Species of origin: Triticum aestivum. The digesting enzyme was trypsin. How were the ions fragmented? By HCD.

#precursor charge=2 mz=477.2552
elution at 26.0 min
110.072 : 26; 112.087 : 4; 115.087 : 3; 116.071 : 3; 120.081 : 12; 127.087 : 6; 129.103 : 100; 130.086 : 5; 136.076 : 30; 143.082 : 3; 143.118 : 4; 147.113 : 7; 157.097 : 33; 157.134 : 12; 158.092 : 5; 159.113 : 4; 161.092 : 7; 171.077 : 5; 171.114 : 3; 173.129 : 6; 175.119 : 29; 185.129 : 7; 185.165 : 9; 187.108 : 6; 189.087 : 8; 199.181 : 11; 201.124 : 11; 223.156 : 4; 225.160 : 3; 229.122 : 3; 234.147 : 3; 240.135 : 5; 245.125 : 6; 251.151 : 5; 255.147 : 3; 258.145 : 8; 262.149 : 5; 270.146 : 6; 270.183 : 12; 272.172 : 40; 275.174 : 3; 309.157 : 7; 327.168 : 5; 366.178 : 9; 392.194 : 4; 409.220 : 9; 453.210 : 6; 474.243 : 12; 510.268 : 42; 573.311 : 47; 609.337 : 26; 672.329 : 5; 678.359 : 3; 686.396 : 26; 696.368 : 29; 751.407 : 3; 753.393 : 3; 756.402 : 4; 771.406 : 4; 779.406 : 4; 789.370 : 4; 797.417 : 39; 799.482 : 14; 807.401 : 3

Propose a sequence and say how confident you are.
* GVTSVTFSR (prob. 0.99)

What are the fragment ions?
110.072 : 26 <unassigned>; 112.087 : 4 <imm. R-NH3>; 115.087 : 3 <unassigned>; 116.071 : 3 <unassigned>; 120.081 : 12 <imm. F>; 127.087 : 6 <unassigned>; 129.103 : 100 <a2>; 130.086 : 5 <unassigned>; 136.076 : 30 <unassigned>; 143.082 : 3 <unassigned>; 143.118 : 4 <unassigned>; 147.113 : 7 <unassigned>; 157.097 : 33 <b2>; 157.134 : 12 <unassigned>; 158.092 : 5 <y1-NH3>; 159.113 : 4 <internal SV-CO>; 161.092 : 7 <internal TS-CO>; 171.077 : 5 <internal TS-H2O>; 171.114 : 3 <unassigned>; 173.129 : 6 <internal VT-CO>; 175.119 : 29 <y1>; 185.129 : 7 <unassigned>; 185.165 : 9 <unassigned>; 187.108 : 6 <internal SV>; 189.087 : 8 <internal TS>; 199.181 : 11 <unassigned>; 201.124 : 11 <internal VT>; 223.156 : 4 <unassigned>; 225.160 : 3 <unassigned>; 229.122 : 3 <unassigned>; 234.147 : 3 <unassigned>; 240.135 : 5 <b3-H2O>; 245.125 : 6 <y2-NH3>; 251.151 : 5 <unassigned>; 255.147 : 3 <unassigned>; 258.145 : 8 <b3>; 262.149 : 5 <y2>; 270.146 : 6 <unassigned>; 270.183 : 12 <unassigned>; 272.172 : 40 <unassigned>; 275.174 : 3 <unassigned>; 309.157 : 7 <unassigned>; 327.168 : 5 <b4-H2O>; 366.178 : 9 <unassigned>; 392.194 : 4 <y3-NH3>; 409.220 : 9 <y3>; 453.210 : 6 <unassigned>; 474.243 : 12 <unassigned>; 510.268 : 42 <y4>; 573.311 : 47 <unassigned>; 609.337 : 26 <y5>; 672.329 : 5 <unassigned>; 678.359 : 3 <y6-H2O>; 686.396 : 26 <unassigned>; 696.368 : 29 <y6>; 751.407 : 3 <unassigned>; 753.393 : 3 <unassigned>; 756.402 : 4 <unassigned>; 771.406 : 4 <unassigned>; 779.406 : 4 <unassigned>; 789.370 : 4 <unassigned>; 797.417 : 39 <y7>; 799.482 : 14 <unassigned>; 807.401 : 3 <unassigned>

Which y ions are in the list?
y1, y2, y3, y4, y5, y6 and y7.

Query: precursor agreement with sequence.
Since the calculated m/z is 477.2562, the error works out to -2.0 ppm.

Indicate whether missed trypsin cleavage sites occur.
Zero.